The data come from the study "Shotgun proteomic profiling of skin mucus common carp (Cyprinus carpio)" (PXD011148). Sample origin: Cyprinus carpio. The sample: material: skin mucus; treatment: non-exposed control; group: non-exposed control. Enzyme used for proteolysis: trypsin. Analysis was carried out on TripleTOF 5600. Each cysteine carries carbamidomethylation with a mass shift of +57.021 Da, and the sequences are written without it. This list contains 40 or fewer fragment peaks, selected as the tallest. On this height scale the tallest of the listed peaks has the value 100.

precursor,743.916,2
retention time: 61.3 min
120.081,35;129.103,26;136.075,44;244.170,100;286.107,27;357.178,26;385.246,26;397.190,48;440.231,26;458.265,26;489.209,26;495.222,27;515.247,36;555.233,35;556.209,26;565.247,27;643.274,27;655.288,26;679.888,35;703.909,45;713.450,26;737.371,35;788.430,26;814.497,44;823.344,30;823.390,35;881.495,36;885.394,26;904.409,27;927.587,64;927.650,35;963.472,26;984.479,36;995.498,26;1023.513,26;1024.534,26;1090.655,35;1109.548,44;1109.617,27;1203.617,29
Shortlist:
#1 GAGPGGYITGSLVLPK 0.90
Monoisotopic mass: 1485.8191 Da
Residues the ladder does not order: G1-A2, G3-G6, G10-L14, P15-K16
What each peak is: [(244.17, "y2"), (927.59, "y9"), (397.19, "b6"), (136.08, "imm. Y"), (814.50, "y8"), (679.89, "y14++"), (1090.66, "y10"), (129.10, "y1-H2O"), (713.45, "y7")]